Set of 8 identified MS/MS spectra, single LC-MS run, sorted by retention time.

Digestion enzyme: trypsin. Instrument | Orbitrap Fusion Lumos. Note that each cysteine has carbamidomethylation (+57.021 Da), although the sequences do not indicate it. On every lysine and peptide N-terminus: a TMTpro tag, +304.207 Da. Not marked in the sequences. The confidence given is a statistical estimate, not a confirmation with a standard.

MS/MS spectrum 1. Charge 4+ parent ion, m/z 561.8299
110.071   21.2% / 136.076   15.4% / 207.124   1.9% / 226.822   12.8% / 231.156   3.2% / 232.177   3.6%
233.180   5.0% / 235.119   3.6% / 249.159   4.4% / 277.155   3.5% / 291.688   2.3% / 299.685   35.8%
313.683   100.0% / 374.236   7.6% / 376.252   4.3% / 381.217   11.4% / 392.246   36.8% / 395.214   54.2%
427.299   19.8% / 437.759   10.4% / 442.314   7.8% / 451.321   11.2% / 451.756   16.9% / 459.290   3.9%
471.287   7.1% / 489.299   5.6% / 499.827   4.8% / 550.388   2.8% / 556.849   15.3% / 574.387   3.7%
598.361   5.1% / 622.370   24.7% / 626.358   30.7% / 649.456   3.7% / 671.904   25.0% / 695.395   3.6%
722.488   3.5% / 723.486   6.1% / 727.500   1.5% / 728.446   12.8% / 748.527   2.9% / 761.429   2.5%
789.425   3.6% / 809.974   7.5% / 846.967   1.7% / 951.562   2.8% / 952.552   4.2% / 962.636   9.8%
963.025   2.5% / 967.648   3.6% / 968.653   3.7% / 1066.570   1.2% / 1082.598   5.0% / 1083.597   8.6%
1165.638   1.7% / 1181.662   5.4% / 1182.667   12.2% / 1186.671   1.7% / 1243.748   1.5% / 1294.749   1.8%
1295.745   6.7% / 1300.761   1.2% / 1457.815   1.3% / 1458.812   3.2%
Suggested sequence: SPHYIVMNDKK
P(correct): 0.99
Chemical formula: C83[13C]21H169N19[15N]6O26S | Bonds covered: 10 of 10 | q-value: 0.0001 | Precursor neutral mass: 2243.290 Da
Annotation:
y1 +K	451.321
y2^2 +K	442.314
y3^2 +D	499.827
y4^2 +N	556.849
y5^2 +M	622.370
y6^2 +V	671.904
y7^2 +I	728.446
y8^2 +Y	809.974
b1 +S	392.246
b2 +P	489.299
b3 +H	626.358
b3^2	313.683
b4 +Y	789.425
b4^2	395.214
b5^2 +I	451.756
b2-H2O	471.287
a3	598.361
a4	761.429
PH-CO internal	207.124
PH internal	235.119
YI-CO internal	249.159
YI internal	277.155
imm. H	110.071
imm. Y	136.076

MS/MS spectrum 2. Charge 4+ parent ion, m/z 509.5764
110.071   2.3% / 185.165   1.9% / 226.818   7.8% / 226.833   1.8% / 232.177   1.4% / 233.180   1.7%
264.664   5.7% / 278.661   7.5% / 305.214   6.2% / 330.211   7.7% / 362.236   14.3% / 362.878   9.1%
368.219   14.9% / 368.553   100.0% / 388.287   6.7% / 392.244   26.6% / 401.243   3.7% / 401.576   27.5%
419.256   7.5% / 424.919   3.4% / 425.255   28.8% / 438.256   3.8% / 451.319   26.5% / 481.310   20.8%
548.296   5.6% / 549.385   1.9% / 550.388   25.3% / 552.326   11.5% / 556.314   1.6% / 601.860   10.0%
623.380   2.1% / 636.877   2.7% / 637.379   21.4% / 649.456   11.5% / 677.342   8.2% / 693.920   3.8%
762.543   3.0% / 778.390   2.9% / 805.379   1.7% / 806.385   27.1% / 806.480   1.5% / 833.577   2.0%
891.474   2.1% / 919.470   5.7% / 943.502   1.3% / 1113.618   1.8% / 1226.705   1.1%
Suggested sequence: NHKDVAIVVK
P(correct): 0.99
Chemical formula: C74[13C]21H162N18[15N]6O23 | Bonds covered: 9 of 9 | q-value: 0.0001 | Precursor neutral mass: 2034.276 Da
Annotation:
y1 +K	451.319
y2 +V	550.388
y3 +V	649.456
y4 +I	762.543
y5 +A	833.577
b1 +N	419.256
b2 +H	556.314
b2^2	278.661
b3^3 +K	330.211
b4^2 +D	552.326
b4^3	368.553
b5^2 +V	601.860
b5^3	401.576
b6^2 +A	637.379
b6^3	425.255
b7^2 +I	693.920
imm. H	110.071
tag ion	305.214

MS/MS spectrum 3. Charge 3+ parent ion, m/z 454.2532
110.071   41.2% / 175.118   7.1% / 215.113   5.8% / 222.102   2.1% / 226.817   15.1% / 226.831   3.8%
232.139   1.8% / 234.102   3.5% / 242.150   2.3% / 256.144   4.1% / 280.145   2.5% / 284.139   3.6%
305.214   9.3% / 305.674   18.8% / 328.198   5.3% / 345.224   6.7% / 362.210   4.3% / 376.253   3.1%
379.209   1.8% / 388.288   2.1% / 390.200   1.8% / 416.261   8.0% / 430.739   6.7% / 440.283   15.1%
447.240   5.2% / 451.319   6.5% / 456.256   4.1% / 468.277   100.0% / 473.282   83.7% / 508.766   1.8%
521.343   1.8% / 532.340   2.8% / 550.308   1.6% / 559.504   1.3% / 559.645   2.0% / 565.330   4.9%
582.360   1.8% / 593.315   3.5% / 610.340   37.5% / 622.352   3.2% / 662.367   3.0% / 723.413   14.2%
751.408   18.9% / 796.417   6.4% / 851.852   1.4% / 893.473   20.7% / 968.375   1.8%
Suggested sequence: YPWHGALGR
P(correct): 0.99
Chemical formula: C58[13C]7H94N16[15N]2O14 | Bonds covered: 8 of 8 | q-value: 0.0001 | Precursor neutral mass: 1359.738 Da
Annotation:
y1 +R	175.118
y2 +G	232.139
y3 +L	345.224
y4 +A	416.261
y5 +G	473.282
y6 +H	610.340
y6^2	305.674
y7 +W	796.417
y8 +P	893.473
y8^2	447.240
b1 +Y	468.277
b2 +P	565.330
b3 +W	751.408
b6^2 +HGA	508.766
y2-NH3	215.113
y3-NH3	328.198
y5-NH3	456.256
y6-NH3	593.315
y7-NH3^2	390.200
a1	440.283
a3	723.413
GAL internal	242.150
PW-CO internal	256.144
PW internal	284.139
HGAL internal	379.209
imm. H	110.071
tag ion	305.214

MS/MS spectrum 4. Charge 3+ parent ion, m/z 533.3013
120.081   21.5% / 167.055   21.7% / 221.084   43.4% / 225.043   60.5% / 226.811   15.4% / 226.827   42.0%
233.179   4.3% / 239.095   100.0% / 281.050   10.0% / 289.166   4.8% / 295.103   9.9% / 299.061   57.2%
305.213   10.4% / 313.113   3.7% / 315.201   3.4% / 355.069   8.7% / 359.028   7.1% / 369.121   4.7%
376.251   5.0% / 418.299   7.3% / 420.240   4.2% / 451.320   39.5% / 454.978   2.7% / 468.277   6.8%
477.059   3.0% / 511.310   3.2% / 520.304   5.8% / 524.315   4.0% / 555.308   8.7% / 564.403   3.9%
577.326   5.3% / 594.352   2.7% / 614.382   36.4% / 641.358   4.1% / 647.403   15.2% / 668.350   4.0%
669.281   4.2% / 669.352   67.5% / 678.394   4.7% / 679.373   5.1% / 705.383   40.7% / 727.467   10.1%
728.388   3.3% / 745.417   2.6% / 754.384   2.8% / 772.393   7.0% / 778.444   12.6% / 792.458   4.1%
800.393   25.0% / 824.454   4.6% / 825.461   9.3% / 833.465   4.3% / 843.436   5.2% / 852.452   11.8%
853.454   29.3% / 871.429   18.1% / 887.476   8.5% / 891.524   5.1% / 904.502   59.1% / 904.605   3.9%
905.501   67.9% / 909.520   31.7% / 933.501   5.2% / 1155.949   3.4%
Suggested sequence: YSNMALYK
P(correct): 0.99
Chemical formula: C61[13C]14H118N12[15N]4O19S | Bonds covered: 7 of 7 | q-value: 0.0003 | Precursor neutral mass: 1596.882 Da
Annotation:
y1 +K	451.320
y2 +Y	614.382
y3 +L	727.467
b1 +Y	468.277
b2 +S	555.308
b3 +N	669.352
b4 +M	800.393
b5 +A	871.429
a3	641.358
a4	772.393
a5	843.436
tag ion	305.213

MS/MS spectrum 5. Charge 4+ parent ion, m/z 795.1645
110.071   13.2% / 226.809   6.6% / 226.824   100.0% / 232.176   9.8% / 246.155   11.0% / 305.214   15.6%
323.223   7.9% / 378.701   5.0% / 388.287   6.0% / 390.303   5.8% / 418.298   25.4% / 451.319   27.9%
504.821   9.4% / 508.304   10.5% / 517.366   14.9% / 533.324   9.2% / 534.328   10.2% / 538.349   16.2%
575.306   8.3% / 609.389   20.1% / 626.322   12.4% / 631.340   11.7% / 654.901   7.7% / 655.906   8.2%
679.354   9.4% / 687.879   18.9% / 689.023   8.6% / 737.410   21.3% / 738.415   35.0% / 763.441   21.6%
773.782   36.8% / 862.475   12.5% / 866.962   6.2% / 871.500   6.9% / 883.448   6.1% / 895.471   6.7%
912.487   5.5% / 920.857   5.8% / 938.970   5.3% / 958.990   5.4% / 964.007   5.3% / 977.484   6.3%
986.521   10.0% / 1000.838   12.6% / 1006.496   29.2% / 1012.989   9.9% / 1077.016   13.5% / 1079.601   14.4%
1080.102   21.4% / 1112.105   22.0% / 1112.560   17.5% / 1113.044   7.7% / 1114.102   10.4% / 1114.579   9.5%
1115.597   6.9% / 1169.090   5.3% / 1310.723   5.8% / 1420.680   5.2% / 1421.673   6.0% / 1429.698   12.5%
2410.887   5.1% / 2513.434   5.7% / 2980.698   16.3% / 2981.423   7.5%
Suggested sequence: KYDMDLVVCGHHQDFWSK
P(correct): 0.99
Chemical formula: C125[13C]21H220N30[15N]6O38S2 | Bonds covered: 12 of 17 | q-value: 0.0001 | Precursor neutral mass: 3176.629 Da
Annotation:
y1 +K	451.319
y2 +S	538.349
y4 +FW	871.500
y5 +D	986.521
y6 +Q	1114.579
y7^2 +H	626.322
y13^2	958.990
b3^2 +KYD	508.304
b5^2 +MD	631.340
b6^2 +L	687.879
b7^2 +V	737.410
b9^2 +VC	866.962
b10^2 +G	895.471
b11^2 +H	964.007
imm. H	110.071
tag ion	305.214

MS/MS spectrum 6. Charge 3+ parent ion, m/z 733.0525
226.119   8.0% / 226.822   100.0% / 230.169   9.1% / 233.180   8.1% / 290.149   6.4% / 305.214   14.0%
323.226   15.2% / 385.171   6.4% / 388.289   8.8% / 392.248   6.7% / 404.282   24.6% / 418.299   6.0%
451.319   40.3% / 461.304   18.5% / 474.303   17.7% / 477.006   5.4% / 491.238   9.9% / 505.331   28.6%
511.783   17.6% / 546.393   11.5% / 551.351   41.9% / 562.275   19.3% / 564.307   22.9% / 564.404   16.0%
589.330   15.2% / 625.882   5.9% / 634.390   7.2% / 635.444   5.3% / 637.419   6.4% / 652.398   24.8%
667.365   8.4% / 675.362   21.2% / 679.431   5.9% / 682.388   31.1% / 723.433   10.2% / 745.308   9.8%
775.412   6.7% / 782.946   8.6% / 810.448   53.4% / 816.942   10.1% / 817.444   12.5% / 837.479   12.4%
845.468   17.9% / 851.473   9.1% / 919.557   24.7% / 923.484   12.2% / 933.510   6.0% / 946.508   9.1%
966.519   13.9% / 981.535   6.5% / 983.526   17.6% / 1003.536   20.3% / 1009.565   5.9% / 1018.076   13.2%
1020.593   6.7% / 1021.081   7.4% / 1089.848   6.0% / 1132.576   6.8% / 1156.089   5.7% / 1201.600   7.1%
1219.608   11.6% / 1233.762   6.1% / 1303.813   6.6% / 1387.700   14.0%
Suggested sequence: VFMQPASEGTGIIAGGAMR
P(correct): 0.99
Chemical formula: C89[13C]7H158N24[15N]2O28S2 | Bonds covered: 12 of 18 | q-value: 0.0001 | Precursor neutral mass: 2196.136 Da
Annotation:
y5	491.238
y6 +A	562.275
y7 +I	675.362
y9 +GI	845.468
y10 +T	946.508
y11 +G	1003.536
y12 +E	1132.576
y13 +S	1219.608
y15 +PA	1387.700
b1 +V	404.282
b2 +F	551.351
b3 +M	682.388
b4 +Q	810.448
y13-H2O	1201.600
PASE internal	385.171
tag ion	305.214

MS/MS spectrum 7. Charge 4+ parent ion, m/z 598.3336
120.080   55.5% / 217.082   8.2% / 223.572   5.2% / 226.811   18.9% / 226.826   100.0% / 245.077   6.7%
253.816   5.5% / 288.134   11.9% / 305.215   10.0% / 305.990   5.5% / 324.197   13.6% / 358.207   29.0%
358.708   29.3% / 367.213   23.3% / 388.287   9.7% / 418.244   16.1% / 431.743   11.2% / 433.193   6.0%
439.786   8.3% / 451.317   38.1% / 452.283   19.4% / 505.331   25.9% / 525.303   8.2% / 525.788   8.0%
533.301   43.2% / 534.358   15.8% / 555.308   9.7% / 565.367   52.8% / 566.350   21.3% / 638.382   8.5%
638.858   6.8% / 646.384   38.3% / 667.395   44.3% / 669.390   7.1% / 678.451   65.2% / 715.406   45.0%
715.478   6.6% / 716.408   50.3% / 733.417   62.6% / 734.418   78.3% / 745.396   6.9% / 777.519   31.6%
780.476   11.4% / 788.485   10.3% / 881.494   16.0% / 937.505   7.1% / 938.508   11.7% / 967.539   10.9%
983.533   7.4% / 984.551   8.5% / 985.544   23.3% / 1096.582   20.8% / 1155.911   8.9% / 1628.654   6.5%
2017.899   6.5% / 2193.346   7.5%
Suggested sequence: FLIVTDEATANMLTDK
P(correct): 0.99
Chemical formula: C94[13C]14H178N20[15N]4O33S | Bonds covered: 8 of 15 | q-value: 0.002 | Precursor neutral mass: 2389.305 Da
Annotation:
y1 +K	451.317
y2 +D	566.350
y3 +T	667.395
y4 +L	780.476
b1 +F	452.283
b2 +L	565.367
b3 +I	678.451
b4 +V	777.519
imm. F	120.080
tag ion	305.215

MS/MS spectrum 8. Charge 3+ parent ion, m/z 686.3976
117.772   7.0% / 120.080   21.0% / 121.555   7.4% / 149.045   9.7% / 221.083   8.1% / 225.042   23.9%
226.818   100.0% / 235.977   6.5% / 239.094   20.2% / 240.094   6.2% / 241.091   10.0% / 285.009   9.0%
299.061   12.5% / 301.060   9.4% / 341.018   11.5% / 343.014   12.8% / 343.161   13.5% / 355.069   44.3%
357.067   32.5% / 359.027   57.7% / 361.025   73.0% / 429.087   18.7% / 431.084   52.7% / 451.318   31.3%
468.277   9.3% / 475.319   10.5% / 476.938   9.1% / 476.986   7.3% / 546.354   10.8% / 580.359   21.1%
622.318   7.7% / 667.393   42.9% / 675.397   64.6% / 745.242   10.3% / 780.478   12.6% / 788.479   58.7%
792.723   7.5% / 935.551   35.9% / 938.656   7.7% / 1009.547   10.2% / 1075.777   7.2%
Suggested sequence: GLAELFLNDLSEK
P(correct): 0.99
Chemical formula: C81[13C]14H155N17[15N]4O28 | Bonds covered: 10 of 12 | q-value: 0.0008 | Precursor neutral mass: 2056.171 Da
Annotation:
y1 +K	451.318
y2 +E	580.359
y3 +S	667.393
y4 +L	780.478
y6 +ND	1009.547
b2 +GL	475.319
b3 +A	546.354
b4 +E	675.397
b5 +L	788.479
b6 +F	935.551
LND internal	343.161
imm. F	120.080